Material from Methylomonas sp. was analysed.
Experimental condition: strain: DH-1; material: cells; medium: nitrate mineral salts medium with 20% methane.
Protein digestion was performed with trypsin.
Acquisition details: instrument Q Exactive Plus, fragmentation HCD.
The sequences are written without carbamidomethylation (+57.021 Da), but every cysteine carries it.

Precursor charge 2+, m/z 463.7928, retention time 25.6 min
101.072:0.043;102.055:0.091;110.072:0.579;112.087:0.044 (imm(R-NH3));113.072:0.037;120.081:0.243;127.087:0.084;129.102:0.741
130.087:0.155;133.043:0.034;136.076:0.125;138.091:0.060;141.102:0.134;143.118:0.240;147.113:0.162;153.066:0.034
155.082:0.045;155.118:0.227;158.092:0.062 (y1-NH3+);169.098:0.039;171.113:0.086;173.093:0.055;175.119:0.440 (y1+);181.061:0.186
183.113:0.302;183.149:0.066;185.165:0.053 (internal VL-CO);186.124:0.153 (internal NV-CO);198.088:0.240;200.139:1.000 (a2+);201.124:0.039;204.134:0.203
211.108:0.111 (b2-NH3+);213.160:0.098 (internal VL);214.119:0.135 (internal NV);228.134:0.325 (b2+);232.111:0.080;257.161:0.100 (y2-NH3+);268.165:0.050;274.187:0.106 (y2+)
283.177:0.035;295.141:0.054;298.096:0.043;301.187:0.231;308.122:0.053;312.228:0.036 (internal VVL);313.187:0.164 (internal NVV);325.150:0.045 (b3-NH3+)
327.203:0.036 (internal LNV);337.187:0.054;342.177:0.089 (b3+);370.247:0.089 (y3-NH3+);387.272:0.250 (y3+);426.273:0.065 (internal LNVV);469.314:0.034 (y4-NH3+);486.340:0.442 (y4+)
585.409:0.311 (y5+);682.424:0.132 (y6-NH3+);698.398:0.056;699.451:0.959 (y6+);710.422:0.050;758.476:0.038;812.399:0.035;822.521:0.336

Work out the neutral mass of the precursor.
925.571 Da, obtained as 2 × (m/z − 1.00728).

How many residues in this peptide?
8 residues long.

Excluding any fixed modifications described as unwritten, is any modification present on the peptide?
None.

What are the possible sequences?
NLNVVLVR
Confidence in the match: very high

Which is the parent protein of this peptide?
Uncharacterized protein (A1356_08195, A0A177PF03, Methylomonas koyamae), residues 3 to 10.

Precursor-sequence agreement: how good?
Against the calculated m/z of 463.7927, the error is +0.2 ppm.

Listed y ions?
y1, y2, y3, y4, y5 and y6.

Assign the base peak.
m/z 200.139 is labelled a2+, which refers to the first 2 residues (NL), charge 1+, minus CO.